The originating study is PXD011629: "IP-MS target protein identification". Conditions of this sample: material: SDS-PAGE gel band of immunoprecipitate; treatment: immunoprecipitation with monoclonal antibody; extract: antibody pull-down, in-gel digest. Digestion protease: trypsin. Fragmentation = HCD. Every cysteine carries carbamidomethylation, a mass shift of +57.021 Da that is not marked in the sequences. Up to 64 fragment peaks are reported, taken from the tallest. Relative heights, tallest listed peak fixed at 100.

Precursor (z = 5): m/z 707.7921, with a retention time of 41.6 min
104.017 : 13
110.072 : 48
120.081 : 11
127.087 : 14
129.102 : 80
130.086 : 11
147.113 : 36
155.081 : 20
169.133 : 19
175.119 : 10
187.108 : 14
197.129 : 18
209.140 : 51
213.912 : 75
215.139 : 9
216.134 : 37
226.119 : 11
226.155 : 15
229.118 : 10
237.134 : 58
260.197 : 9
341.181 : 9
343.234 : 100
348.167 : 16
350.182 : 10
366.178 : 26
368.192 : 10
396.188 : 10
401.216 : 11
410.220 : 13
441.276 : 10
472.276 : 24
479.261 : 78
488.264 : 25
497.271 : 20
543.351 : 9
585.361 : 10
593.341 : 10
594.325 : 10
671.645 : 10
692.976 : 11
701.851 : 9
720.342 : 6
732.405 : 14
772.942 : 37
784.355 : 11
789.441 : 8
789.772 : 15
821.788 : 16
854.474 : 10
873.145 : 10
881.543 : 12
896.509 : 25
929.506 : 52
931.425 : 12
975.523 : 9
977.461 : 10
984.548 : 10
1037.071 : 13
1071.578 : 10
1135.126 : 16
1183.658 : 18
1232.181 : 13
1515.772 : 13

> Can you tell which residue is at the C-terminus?
Lysine, i.e. K.

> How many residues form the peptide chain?
The peptide has 33 residues.

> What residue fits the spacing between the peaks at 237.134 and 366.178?
For a gap of 129.044, the match is glutamate (E), with residue mass 129.043.

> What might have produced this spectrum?
HVEIPKDVGPPPPVSKPSEPRPSPEPQISIPVK
Confidence: confident, 99%
Other possibilities: n/a

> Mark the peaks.
343.234 (y(3)) | 129.102 (y(1)-H2O) | 479.261 (b(4)) | 237.134 (b(2)) | 929.506 (y(17)(2+)) | 209.140 (a(2)) | 110.072 (immonium H) | 216.134 (internal SK) | 772.942 (y(14)(2+)) | 147.113 (y(1)) | 366.178 (b(3)) | 488.264 (b(9)(2+)) | 155.081 (internal GP) | 497.271 (internal PKDVG) | 169.133 (internal PV-CO) | 1183.658 (y(22)(2+)) | 197.129 (internal PV) | 348.167 (b(3)-H2O) | 1135.126 (y(21)(2+)) | 821.788 (y(23)(3+)) | 226.155 (internal PK) | 789.772 (y(22)(3+)+i) | 187.108 (internal VS) | 127.087 (internal GP-CO) | 410.220 (b(7)(2+)) | 1037.071 (y(19)(2+)) | 1232.181 (y(23)(2+)) | 881.543 (y(8)) | 226.119 (internal PQ) | 401.216 (b(7)-H2O(2+)) | 130.086 (y(1)-NH3) | 984.548 (y(18)-H2O(2+)) | 441.276 (y(8)(2+)) | 594.325 (internal PKDVGP) | 873.145 (y(25)(3+)) | 229.118 (internal VE) | 543.351 (y(5)) | 341.181 (internal PKD) | 975.523 (b(9)) | 789.441 (y(22)(3+))

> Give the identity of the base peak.
The m/z 343.234 peak is y(3), meaning the last 3 residues (PVK), charge 1+.

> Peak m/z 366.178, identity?
The m/z 366.178 peak is b(3), meaning the first 3 residues (HVE), charge 1+.

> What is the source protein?
Pyruvate dehydrogenase protein X component, mitochondrial (PDHX, O00330, Homo sapiens), residues 140 to 172.

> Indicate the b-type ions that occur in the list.
b2, b3, b4, b7 and b9.